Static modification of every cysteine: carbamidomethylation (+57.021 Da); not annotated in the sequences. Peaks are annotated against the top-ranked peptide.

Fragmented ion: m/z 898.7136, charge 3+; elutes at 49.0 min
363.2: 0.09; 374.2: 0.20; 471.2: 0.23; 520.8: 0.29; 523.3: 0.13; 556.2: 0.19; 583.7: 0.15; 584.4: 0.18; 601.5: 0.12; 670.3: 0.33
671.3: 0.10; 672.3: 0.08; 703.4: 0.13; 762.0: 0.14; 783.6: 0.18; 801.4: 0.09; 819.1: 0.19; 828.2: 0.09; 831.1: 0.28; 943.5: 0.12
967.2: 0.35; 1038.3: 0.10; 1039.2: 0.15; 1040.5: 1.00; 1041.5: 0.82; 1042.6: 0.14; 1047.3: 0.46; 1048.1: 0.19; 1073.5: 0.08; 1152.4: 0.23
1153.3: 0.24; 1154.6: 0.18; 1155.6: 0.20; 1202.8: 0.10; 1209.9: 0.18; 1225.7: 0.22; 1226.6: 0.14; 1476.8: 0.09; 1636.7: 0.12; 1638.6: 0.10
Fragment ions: 1040.5 (y8); 1041.5 (y8+i); 1047.3 (y18^2); 967.2 (y17^2); 670.3 (y5); 520.8 (y8^2); 831.1 (y14^2); 1152.4 (y20^2); 471.2 (b4-H2O); 1225.7 (y10); 374.2 (b3-H2O); 819.1 (b15-H2O^2 or b7); 783.6 (y6); 584.4 (b5-H2O); 1209.9 (y21^2 or b21^2); 762.0 (b14-H2O^2); 1226.6 (y10+i); 523.3 (y4); 1636.7 (b15-H2O); 943.5 (y7); 601.5 (b11-H2O^2); 671.3 (y5+i); 363.2 (y3); 828.2 (b15^2); 1073.5 (b10-H2O)
Possible sequences:
1. EM[+15.9949]DPICGTNGKSYANPCIFCSEK: 99%
PTMs: oxidation on M2 | Formula: C111H172N30O40S4 | Matched intensity: 75% | Cleavages seen: 11 of 22 | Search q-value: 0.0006 | Observed mass: 2693.119 Da | Residues whose order the peaks leave open: E1-D3, P4-I5, G7-N9, G10-Y13, A14-N15, S21-K23

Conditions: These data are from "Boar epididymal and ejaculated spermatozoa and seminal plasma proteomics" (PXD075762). Species sampled: Sus scrofa domesticus. Sample details: strain: Pietrain; material: ejaculated spermatozoa; health: mature fertile; fraction: gel band 18; extract: SDS extraction, SDS-PAGE in-gel tryptic digest. The sample was digested using trypsin. Fragmentation was carried out by CID, with LTQ Orbitrap Velos as the instrument. Expect fragment mass errors of up to 0.5 m/z.